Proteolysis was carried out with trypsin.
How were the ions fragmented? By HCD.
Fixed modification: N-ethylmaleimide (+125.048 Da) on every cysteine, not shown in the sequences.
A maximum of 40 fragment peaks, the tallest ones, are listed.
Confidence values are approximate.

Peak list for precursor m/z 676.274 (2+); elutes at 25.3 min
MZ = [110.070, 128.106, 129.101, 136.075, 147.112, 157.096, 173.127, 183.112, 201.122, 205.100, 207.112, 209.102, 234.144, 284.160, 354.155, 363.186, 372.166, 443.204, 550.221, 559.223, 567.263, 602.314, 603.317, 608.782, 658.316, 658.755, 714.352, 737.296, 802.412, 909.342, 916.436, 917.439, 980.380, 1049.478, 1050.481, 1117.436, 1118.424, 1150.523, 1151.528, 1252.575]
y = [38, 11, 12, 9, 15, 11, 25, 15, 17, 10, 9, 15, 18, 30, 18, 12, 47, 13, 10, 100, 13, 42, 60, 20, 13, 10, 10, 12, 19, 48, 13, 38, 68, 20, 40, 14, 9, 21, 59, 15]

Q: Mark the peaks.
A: 110.070 is immonium H, 129.101 is y1-18, 136.075 is immonium Y, 147.112 is y1, 207.112 is a2, 209.102 is HA internal, 234.144 is y2, 354.155 is b3-18, 372.166 is b3, 443.204 is b4, 550.221 is y10-18^2, 559.223 is y10^2, 737.296 is y6, 909.342 is y8, 980.380 is y9, 1117.436 is y10

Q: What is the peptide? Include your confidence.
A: AYHAGDCSGMSK [99%]

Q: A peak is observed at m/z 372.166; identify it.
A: The ion b3 accounts for m/z 372.166: the first 3 residues (AYH), charge 1+.

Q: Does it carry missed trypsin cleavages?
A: Missed sites: 0.